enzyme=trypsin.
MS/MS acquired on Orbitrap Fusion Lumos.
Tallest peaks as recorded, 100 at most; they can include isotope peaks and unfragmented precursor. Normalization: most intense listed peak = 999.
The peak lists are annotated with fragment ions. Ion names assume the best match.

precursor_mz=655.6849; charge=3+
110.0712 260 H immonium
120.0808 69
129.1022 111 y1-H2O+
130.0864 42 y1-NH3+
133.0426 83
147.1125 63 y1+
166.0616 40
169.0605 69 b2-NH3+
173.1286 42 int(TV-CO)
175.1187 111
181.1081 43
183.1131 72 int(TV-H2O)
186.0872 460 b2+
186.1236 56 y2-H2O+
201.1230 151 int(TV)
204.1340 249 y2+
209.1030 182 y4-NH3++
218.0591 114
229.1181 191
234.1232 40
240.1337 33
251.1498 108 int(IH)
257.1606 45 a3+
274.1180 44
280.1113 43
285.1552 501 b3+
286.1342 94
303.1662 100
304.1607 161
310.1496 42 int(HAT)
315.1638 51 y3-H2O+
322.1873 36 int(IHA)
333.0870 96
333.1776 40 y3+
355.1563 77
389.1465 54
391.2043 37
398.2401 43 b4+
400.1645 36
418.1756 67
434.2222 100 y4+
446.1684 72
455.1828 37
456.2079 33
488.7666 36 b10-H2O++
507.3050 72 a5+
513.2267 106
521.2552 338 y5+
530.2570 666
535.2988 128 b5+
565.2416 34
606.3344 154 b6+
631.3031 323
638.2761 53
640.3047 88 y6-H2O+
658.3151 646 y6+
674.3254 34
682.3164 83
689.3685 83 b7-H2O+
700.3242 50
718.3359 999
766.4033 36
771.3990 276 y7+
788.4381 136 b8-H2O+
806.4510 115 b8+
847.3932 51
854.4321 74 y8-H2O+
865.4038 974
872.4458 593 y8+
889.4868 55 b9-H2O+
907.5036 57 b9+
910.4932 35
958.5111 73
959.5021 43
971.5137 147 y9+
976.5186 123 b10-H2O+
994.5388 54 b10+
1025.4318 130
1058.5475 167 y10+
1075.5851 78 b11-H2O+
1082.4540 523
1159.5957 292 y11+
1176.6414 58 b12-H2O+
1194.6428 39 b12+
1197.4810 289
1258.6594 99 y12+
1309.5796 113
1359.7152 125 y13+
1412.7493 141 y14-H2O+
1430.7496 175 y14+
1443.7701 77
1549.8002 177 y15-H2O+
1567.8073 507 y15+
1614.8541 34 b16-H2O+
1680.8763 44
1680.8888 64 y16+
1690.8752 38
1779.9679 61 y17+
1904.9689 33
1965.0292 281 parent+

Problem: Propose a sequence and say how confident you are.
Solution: ANVIHATVTSVTLHSTEGK
Confidence: very strong
Probable co-eluting peptide: LDGC(cam)FSTPEER, 2+, precursor 655.79. Ions: y1+ = 175.1187, b2+ = 229.1181, y2+ = 304.1607, b4+ = 446.1684, y4+ = 530.2570, y5+ = 631.3031, y6+ = 718.3359, y7+ = 865.4038, y8+ = 1025.4318, y9+ = 1082.4540, y10+ = 1197.4810